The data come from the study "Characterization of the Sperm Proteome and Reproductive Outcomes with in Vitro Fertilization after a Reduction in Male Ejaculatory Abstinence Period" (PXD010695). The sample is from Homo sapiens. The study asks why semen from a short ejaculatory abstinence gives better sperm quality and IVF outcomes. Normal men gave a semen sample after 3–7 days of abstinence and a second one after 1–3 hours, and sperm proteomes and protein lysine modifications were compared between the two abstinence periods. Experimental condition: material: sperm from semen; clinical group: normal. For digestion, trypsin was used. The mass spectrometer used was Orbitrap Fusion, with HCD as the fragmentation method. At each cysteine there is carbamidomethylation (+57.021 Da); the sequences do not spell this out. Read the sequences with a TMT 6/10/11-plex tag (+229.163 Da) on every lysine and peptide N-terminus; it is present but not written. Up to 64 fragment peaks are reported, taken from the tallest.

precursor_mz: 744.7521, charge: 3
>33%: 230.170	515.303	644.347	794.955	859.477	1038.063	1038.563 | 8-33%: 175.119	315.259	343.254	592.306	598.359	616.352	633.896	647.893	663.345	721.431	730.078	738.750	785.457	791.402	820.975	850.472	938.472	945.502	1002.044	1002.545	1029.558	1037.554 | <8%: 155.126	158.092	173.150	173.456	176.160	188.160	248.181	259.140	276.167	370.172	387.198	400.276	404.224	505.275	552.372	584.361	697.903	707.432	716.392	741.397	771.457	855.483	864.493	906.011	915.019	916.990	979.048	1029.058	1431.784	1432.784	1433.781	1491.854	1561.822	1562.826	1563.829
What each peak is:
| m/z | ion |
|---|---|
| 175.12 | y1 |
| 276.17 | y2 |
| 404.22 | y3 |
| 505.28 | y4 |
| 592.31 | y5 |
| 663.35 | y6 |
| 791.40 | y7 |
| 938.47 | y8 |
| 697.90 | y10 2+ |
| 1491.85 | y11 |
| 794.96 | y12 2+ |
| 859.48 | y13 2+ |
| 916.99 | y14 2+ |
| 945.50 | y15 2+ |
| 343.25 | b1 |
| 400.28 | b2 |
| 515.30 | b3 |
| 644.35 | b4 |
| 741.40 | b5 |
| 598.36 | b7 2+ |
| 647.89 | b8 2+ |
| 721.43 | b9 2+ |
| 785.46 | b10 2+ |
| 820.98 | b11 2+ |
| 864.49 | b12 2+ |
| 915.02 | b13 2+ |
| 979.05 | b14 2+ |
| 158.09 | y1-NH3 |
| 259.14 | y2-NH3 |
| 387.20 | y3-NH3 |
| 850.47 | y13-H2O 2+ |
| 855.48 | b12-H2O 2+ |
| 906.01 | b13-H2O 2+ |
| 315.26 | a1 |
| 616.35 | a4 |
| 738.75 | p-H2O 3+ |
| 552.37 | internal PPK |
| 230.17 | intact tag |
Call: IGDEPPKVFQASTQTR, 99%
Mods: only the fixed ones; Monoisotopic mass: 2231.2316 Da; Precursor error: +1.3 ppm; Source protein: Myeloid leukemia factor 1 (MLF1, P58340); Residues: 116-131; Species: Homo sapiens; Order not fixed by the main ion series: none